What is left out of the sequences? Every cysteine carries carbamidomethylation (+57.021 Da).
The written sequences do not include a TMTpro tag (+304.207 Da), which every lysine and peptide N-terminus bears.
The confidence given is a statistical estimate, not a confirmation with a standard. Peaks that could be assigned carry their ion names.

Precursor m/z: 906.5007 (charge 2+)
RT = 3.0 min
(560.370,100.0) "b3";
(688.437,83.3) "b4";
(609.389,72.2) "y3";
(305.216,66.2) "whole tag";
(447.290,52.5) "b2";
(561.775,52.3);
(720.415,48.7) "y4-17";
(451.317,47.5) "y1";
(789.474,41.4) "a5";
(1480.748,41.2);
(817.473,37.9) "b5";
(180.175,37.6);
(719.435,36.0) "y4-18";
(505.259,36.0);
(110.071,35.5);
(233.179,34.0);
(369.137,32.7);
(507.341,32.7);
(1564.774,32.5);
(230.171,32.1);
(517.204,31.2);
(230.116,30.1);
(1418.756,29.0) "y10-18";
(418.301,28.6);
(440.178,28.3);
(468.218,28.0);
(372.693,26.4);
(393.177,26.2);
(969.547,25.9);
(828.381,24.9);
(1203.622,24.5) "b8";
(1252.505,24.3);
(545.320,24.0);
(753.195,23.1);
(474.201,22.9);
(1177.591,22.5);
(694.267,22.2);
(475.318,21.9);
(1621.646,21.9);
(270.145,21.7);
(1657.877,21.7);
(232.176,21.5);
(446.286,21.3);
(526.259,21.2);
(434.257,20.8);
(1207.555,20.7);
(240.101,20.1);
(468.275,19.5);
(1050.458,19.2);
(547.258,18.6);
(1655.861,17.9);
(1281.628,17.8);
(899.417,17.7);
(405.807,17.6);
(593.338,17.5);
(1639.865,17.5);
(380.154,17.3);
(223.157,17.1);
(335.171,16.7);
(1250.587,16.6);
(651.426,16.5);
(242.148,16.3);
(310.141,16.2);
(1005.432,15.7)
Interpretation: AALQEEEQASK
Probability: 0.99
PTMs: only the fixed ones
Molecular formula: C65[13C]14H132N16[15N]4O27
Mass error: -2.9 ppm
Intensity explained: 34%
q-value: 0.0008
Source protein: Kinesin-like protein KIF2A (KIF2A, O00139)
Order not fixed by the main ion series: A1-A2, E6-Q8, A9-S10

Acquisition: Taxon: Homo sapiens. Recorded for this sample: run type: fraction series; material: spinal cord tissue; extract: high-pH reversed-phase peptide fraction; fraction: 55. Digest: trypsin. MS2 spectra: HCD, acquired on Orbitrap Astral.